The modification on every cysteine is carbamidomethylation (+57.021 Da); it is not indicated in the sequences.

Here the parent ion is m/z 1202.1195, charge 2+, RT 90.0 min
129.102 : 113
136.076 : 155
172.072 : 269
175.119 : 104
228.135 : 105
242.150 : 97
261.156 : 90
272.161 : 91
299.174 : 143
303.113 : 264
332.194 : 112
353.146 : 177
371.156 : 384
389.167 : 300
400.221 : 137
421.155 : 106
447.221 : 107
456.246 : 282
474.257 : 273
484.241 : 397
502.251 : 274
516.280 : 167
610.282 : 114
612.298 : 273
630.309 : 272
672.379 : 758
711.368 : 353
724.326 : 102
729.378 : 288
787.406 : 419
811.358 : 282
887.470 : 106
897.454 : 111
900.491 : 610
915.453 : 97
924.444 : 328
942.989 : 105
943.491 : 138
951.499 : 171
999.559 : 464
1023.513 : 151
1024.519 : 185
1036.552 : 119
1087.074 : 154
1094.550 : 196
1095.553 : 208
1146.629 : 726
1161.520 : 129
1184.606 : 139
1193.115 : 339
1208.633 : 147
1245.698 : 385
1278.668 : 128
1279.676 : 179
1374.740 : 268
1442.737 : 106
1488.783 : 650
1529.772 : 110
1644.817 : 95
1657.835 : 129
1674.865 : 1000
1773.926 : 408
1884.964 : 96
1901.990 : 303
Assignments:
516.280: y(5)
672.379: y(6) +R
787.406: y(7) +D
900.491: y(8) +I
999.559: y(9) +V
1146.629: y(10) +F
1245.698: y(11) +V
1374.740: y(12) +E
1488.783: y(13) +N
1674.865: y(14) +W
1773.926: y(15) +V
887.470: y(15)²⁺
1901.990: y(16) +Q
951.499: y(16)²⁺
1036.552: y(18)²⁺ +GI
1087.074: y(19)²⁺ +T
389.167: b(4)
502.251: b(5) +I
630.309: b(6) +Q
729.378: b(7) +V
915.453: b(8) +W
129.102: y(1)-H2O
1657.835: y(14)-NH3
1884.964: y(16)-NH3
942.989: y(16)-NH3²⁺
371.156: b(4)-H2O
484.241: b(5)-H2O
612.298: b(6)-H2O
711.368: b(7)-H2O
897.454: b(8)-H2O
474.257: a(5)
1193.115: p-H2O²⁺
228.135: int(QV)
242.150: int(IQ)
272.161: int(TGI)
299.174: int(GIQ)
400.221: int(TGIQ)
943.491: y(16)-NH3²⁺ isotope
ID: ETTGIQVWNEVFVIDRPNGTK
Certainty: confident, 99%
PTMs: none
Formula: C107H167N29O34
Theoretical neutral mass: 2402.2230 Da
Intensity explained: 72%
Backbone bonds with an ion: 15 of 20
Source protein: Atlastin-2 (ATL2, Q8NHH9)
Measured neutral mass: 2402.224 Da
Likely also present: GNMYYENSYALAVLSNYDANK, 2+, precursor 1200.55. Ions: b(2) 172.072, y(2) 261.156, b(3) 303.113, y(3) 332.194, y(4) 447.221, y(5) 610.282, y(6) 724.326, y(7) 811.358, y(8) 924.444, y(9) 1023.513, y(10) 1094.550, y(12) 1278.668

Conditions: This one is from Homo sapiens. Sample conditions: material: bladder tissue; method: LC-MS/MS, Q Exactive HF. The enzyme used for digestion was trypsin. The spectra were recorded with HCD fragmentation.